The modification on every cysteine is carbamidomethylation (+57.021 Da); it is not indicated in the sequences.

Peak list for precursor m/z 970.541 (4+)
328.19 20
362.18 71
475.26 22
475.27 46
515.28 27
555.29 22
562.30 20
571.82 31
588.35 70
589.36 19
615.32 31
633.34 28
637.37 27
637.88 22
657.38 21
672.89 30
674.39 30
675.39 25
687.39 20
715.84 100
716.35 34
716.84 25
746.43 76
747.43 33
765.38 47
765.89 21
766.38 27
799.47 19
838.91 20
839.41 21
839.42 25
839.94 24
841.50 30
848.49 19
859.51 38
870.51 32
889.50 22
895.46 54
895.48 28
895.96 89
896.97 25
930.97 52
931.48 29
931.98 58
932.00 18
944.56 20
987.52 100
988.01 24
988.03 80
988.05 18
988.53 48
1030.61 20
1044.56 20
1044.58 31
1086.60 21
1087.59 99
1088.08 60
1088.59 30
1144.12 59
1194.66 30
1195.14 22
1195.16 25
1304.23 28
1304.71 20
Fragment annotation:
715.84  y12++
765.38  y13++ +V
838.91  y14++ +F
895.46  y15++ +I
930.97  y16++ +A
987.52  y17++ +I
1044.56  y18++ +L
1087.59  y19++ +S
1144.12  y20++ +L
1194.66  y21++ +T
362.18  b3 +TLF
475.27  b4 +L
588.35  b5 +I
859.51  b8 +SAI
657.38  b6-H2O
841.50  b8-H2O
944.56  b18-H2O++
746.43  b7 or y7
589.36  b5 iso1
Interpretation: TLFLISAITSLLAFTLSLIAIFVPWSWKDTAVGQR (confidence 99%)
Modifications: none; Elemental formula: C187H292N42O47; Calculated monoisotopic mass: 3878.1750 Da; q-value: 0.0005; Measured neutral mass: 3878.135 Da; Stretches of unproven order: T1-F3, S6-I8, T9-F14, P24-R35

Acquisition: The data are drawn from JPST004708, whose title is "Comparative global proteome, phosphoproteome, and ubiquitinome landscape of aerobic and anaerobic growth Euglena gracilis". The sample analysed here came from Euglena gracilis. Sample conditions: strain: NIES-48; material: cells; treatment: anaerobic (sealed, dark, no shaking, 2 days); medium: nitrogen-free modified Cramer-Myers medium pH 3.5; extract: K-epsilon-GG ubiquitin remnant peptide enrichment; method: timsTOF HT, 60 min gradient, DDA. The proteins had been digested by trypsin. Fragments were measured at unit resolution, so match them within 0.5 m/z.